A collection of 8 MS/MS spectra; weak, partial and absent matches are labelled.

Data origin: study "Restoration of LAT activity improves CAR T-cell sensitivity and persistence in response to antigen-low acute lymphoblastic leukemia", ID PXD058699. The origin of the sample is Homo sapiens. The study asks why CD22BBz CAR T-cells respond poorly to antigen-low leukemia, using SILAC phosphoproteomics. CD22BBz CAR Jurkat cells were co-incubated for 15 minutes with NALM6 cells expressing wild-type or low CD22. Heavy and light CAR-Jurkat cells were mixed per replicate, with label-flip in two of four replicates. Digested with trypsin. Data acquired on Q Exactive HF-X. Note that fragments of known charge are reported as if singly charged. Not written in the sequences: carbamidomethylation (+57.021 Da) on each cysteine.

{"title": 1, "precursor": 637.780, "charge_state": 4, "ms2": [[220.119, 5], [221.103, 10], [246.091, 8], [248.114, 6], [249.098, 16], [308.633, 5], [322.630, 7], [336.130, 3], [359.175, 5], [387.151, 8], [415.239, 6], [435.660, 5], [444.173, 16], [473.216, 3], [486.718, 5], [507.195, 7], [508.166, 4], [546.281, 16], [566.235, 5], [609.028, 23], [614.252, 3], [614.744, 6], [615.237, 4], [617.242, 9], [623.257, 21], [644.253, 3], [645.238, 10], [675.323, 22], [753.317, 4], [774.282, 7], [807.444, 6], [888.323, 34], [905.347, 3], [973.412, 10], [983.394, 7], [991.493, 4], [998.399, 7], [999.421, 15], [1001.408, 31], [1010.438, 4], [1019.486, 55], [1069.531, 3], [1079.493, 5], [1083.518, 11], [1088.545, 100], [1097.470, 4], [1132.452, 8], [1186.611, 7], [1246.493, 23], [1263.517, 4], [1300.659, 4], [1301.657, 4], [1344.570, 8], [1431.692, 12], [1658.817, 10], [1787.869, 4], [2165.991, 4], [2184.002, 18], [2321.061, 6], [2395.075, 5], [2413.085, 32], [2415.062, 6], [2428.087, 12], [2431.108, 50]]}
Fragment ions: y3 +FSR[+6.0201] 415.24, y4 +M 546.28, y5 +E 675.32, y6 +K[+4.0251] 807.44, b8 905.35, b11 +LMN 1263.52, y8-H3PO4 991.49, y9-H3PO4 1088.55, y11-H3PO4 1301.66, b2-H2O 248.11, b2-NH3 249.10, b3-NH3 336.13, b5-H2O 507.20, b6-H2O 644.25, b6-NH3 645.24, b6-H2O++ 322.63, b7-NH3 774.28, b7-H2O++ 387.15, b8-NH3 888.32, b8-H2O++ 444.17, b9-NH3 1001.41, b10-NH3 1132.45, b10-H2O++ 566.24, b11-NH3 1246.49, b11-H2O++ 623.26, b12-H2O 1344.57, internal-MN 246.09, internal-NLM 359.18, internal-NLMN 473.22
Possible sequences: {"QHSGDHENLMNVPS[+79.9663]DK[+4.0251]EMFSR[+6.0201]": 0.90}

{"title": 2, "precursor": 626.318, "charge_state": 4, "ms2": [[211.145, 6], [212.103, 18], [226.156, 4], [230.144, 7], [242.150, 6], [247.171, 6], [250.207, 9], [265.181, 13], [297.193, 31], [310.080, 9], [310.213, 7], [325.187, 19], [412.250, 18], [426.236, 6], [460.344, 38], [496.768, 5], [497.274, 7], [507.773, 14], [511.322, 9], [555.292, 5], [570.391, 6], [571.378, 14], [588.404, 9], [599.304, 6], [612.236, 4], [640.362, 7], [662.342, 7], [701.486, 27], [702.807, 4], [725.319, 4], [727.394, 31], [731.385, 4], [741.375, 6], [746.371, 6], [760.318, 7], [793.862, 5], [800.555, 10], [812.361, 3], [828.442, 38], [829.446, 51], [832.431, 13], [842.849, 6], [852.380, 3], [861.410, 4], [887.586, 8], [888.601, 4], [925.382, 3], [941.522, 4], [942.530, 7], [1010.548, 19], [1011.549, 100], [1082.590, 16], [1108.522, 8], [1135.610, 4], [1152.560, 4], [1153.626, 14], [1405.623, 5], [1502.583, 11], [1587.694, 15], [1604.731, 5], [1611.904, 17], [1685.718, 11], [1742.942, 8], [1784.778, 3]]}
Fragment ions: y2 +VK[+4.0251] 250.21, y4 +PI 460.34, y5 +Q 588.40, y6 +I 701.49, y7 +V 800.56, y8 +S 887.59, y15 1611.90, y16 +M 1742.94, b2 +NK[+4.0251] 247.17, b7 760.32, b14 1502.58, y5-NH3 571.38, b2-NH3 230.14, b7-H3PO4 662.34, b14-H3PO4++ 702.81, b16-H3PO4 1604.73, b16-H2O++ 842.85, internal-PIV 310.21
Possible sequences: {"NK[+4.0251]S[+79.9663]TSSAMSGSHQDLSVIQPIVK[+4.0251]": 0.30, "NK[+4.0251]STS[+79.9663]SAMSGSHQDLSVIQPIVK[+4.0251]": 0.20, "NK[+4.0251]ST[+79.9663]SSAMSGSHQDLSVIQPIVK[+4.0251]": 0.20, "NK[+4.0251]STSS[+79.9663]AMSGSHQDLSVIQPIVK[+4.0251]": 0.15}
Positional isomers that this scan does not fully resolve.

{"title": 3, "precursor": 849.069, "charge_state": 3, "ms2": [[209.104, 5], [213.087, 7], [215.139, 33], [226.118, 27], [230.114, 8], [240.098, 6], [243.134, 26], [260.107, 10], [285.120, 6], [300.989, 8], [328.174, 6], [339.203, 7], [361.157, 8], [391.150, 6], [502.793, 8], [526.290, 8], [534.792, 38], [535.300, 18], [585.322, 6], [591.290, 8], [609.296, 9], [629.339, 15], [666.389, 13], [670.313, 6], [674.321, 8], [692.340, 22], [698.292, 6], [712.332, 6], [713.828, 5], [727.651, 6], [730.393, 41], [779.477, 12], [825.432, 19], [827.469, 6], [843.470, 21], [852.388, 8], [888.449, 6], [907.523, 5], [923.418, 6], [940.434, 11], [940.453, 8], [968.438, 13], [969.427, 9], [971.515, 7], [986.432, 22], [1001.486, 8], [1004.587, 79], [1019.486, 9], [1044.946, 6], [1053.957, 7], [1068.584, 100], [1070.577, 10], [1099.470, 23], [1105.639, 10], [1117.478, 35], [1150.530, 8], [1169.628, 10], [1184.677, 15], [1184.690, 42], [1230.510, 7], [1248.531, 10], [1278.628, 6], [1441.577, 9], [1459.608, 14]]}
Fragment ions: y2 +M[+15.9949]R[+6.0201] 328.17, y5 +STI 629.34, y6 +T 730.39, y7 +L 843.47, y8 +Q 971.52, y9 +P 1068.58, y9++ 534.79, y10 +T 1169.63, y10++ 585.32, b5 609.30, b8 +T[+79.9663]PV 986.43, b9 +M 1117.48, b10 +M 1248.53, y6-CH4SO 666.39, y7-CH4SO 779.48, y9-CH4SO 1004.59, y9-CH4SO++ 502.79, y10-CH4SO 1105.64, b2-H2O 240.10, b5-H2O 591.29, b6-H3PO4 692.34, b8-H3PO4 888.45, b8-H2O 968.44, b9-H3PO4 1019.49, b9-H2O 1099.47, b10-H3PO4 1150.53, b10-H2O 1230.51, b12-H2O 1459.61, a2 230.11, internal-TL 215.14, internal-PQ 226.12, internal-MQ 260.11, internal-PQL 339.20, internal-MQT 361.16
Possible sequences: {"EQTLHT[+79.9663]PVMMQTPQLTSTIM[+15.9949]R[+6.0201]": 0.90, "EQT[+79.9663]LHTPVMMQTPQLTSTIM[+15.9949]R[+6.0201]": 0.10}
Positional isomers that this scan does not fully resolve.

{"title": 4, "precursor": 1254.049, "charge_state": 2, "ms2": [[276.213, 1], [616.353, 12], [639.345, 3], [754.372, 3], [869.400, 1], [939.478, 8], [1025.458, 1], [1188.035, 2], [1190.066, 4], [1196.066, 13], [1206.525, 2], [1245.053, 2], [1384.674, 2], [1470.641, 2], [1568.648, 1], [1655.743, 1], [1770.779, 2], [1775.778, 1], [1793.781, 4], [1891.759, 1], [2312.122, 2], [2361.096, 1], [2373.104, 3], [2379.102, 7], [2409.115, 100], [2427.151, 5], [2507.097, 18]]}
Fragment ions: y5 639.35, y6 +D 754.37, y7 +D 869.40, y13 1568.65, y16 +HAD 1891.76, b2 +R[+6.0201]L 276.21, b5 +PQD 616.35, b8 +HAD 939.48, b12 1384.67, y9-H3PO4 1025.46, y16-H3PO4 1793.78, b16-H3PO4 1770.78, parent-H2O++ 1245.05, parent 2507.10
Possible sequences: {"R[+6.0201]LPQDHADSCVVSS[+79.9663]DDEELSR[+6.0201]": 0.50, "R[+6.0201]LPQDHADSCVVS[+79.9663]SDDEELSR[+6.0201]": 0.40}
Positional isomers that this scan does not fully resolve.

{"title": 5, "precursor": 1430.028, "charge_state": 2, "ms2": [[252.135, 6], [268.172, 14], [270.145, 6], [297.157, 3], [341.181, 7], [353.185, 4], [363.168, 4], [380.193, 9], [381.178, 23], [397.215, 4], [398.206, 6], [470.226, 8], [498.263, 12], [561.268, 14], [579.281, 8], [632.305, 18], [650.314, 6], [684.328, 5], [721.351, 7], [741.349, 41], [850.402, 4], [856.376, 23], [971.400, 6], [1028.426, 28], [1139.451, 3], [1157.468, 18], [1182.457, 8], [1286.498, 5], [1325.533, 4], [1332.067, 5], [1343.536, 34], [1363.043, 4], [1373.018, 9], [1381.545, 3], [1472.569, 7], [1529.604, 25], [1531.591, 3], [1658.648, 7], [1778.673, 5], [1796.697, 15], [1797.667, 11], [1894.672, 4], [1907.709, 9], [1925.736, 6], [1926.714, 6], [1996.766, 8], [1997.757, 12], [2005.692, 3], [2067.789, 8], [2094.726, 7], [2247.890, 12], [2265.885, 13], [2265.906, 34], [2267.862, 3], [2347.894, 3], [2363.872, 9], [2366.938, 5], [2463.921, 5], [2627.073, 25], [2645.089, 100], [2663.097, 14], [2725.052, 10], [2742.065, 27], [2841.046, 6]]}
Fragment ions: y2 +SR[+6.0201] 268.17, y3 +E 397.22, y4 +T 498.26, y6 +GE 684.33, y7 +G 741.35, y8 +D 856.38, y9 +D 971.40, y10 +G 1028.43, y11 +E 1157.47, y13 +GE 1343.54, y14 +E 1472.57, y15 +G 1529.60, y16 +E 1658.65, b3 +QPA 297.16, b4 +T 398.21, y11-H2O 1139.45, y13-H2O 1325.53, y18-H3PO4 1894.67, y20-H3PO4 2094.73, y23-H3PO4 2363.87, b4-H2O 380.19, b4-NH3 381.18, b6-NH3 579.28, b7-NH3 650.31, b8-NH3 721.35, b9-NH3 850.40, internal-PAT-H2O 252.14, internal-PAT 270.15, internal-PTAA 341.18, internal-PTAAE 470.23
Possible sequences: {"QPATPTAAES[+79.9663]S[+79.9663]EGEGEEGDDGGETESR[+6.0201]": 0.99}

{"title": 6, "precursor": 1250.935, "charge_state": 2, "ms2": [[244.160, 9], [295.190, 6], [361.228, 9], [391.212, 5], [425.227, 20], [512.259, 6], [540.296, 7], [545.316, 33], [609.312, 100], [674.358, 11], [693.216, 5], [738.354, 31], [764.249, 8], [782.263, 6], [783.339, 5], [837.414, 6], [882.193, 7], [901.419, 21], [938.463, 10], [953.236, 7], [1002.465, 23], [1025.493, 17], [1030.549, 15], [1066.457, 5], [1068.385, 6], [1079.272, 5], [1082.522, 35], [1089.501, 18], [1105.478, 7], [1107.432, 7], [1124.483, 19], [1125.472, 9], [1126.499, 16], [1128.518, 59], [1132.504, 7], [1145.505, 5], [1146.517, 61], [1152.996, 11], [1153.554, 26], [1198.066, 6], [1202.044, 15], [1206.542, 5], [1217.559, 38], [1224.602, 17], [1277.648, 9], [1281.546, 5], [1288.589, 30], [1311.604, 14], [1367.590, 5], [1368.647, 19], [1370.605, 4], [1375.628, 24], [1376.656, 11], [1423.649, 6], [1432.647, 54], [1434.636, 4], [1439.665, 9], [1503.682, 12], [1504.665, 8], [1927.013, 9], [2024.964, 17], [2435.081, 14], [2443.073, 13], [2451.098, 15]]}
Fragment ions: y3 +PM[+15.9949]R[+6.0201] 425.23, y4 +S 512.26, y5 +P 609.31, y6 +E 738.35, y7 +Y 901.42, y8 +T 1002.47, y9 +S 1089.50, y10 +G 1146.52, y11 +A 1217.56, y12 +A 1288.59, y13 +S 1375.63, y14 +G 1432.65, y15 +A 1503.68, y3-CH4SO 361.23, y5-CH4SO 545.32, y6-CH4SO 674.36, y8-CH4SO 938.46, y9-CH4SO 1025.49, y10-CH4SO 1082.52, y10-H2O 1128.52, y11-CH4SO 1153.55, y12-CH4SO 1224.60, y14-CH4SO 1368.65
Possible sequences: {"EDS[+79.9663]CS[+79.9663]GSDAGSAAGSTYEPSPM[+15.9949]R[+6.0201]": 0.40, "EDS[+79.9663]CSGS[+79.9663]DAGSAAGSTYEPSPM[+15.9949]R[+6.0201]": 0.30, "EDSCS[+79.9663]GS[+79.9663]DAGSAAGSTYEPSPM[+15.9949]R[+6.0201]": 0.30}
Positional isomers that this scan does not fully resolve.

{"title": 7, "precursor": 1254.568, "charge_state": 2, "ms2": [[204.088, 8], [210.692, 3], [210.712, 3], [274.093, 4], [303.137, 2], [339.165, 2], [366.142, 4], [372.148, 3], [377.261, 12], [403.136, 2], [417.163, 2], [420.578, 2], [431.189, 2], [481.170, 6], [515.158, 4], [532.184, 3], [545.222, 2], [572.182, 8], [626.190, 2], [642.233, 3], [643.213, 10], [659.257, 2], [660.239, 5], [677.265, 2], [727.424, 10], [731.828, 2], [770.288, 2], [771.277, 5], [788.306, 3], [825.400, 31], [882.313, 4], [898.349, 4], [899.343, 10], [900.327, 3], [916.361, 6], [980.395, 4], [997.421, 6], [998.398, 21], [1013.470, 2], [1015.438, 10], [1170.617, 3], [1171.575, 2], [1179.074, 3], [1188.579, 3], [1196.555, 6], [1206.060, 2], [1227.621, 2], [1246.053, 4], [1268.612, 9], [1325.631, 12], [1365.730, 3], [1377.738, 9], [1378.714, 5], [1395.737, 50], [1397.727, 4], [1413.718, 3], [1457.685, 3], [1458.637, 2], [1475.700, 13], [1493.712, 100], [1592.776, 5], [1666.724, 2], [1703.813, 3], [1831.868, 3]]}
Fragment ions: y3 +PVR[+6.0201] 377.26, y7 825.40, y9 +ST 1013.47, y12 +PGT 1268.61, y13 +G 1325.63, y15 +PA 1493.71, y16 +V 1592.78, b3 +QEN 372.15, b4 +C 532.18, b6 +GA 660.24, b7 +Q 788.31, b8 +Q 916.36, b9 +V 1015.44, y7-H3PO4 727.42, y12-H3PO4 1170.62, y13-H3PO4 1227.62, y15-H3PO4 1395.74, y15-H2O 1475.70, y17-NH3 1703.81, y18-NH3 1831.87, b4-NH3 515.16, b5-NH3 572.18, b6-H2O 642.23, b6-NH3 643.21, b7-H2O 770.29, b7-NH3 771.28, b8-H2O 898.35, b8-NH3 899.34, b9-H2O 997.42, b9-NH3 998.40, b17-NH3 1666.72, parent-NH3++ 1246.05
Possible sequences: {"QENCGAQQVPAGPGTSTPPSS[+79.9663]PVR[+6.0201]": 0.80, "QENCGAQQVPAGPGTSTPPS[+79.9663]SPVR[+6.0201]": 0.10}
Positional isomers that this scan does not fully resolve.

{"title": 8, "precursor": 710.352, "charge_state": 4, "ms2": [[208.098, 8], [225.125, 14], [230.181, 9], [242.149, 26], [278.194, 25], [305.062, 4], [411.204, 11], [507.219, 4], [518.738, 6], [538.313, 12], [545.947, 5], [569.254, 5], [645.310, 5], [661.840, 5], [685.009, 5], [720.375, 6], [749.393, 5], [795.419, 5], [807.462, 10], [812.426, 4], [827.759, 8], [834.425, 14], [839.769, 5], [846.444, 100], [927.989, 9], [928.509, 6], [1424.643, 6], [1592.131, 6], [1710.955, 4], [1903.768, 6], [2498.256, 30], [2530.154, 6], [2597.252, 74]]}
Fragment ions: y2 +PR[+6.0201] 278.19, y7 749.39, y8 +P 846.44, y10++ +PK[+4.0251] 538.31, y17++ 927.99, y23 2597.25, b2 +LQ 242.15, b2-NH3 225.13, internal-PK[+4.0251] 230.18
Possible sequences: {"LQPPFS[+79.9663]PHPTLLSST[+79.9663]PK[+4.0251]PPGTSEPR[+6.0201]": 0.45, "LQPPFS[+79.9663]PHPTLLS[+79.9663]STPK[+4.0251]PPGTSEPR[+6.0201]": 0.15, "LQPPFS[+79.9663]PHPTLLSS[+79.9663]TPK[+4.0251]PPGTSEPR[+6.0201]": 0.15, "LQPPFS[+79.9663]PHPT[+79.9663]LLSSTPK[+4.0251]PPGTSEPR[+6.0201]": 0.05, "anything else": 0.20}
Positional isomers that this scan does not fully resolve.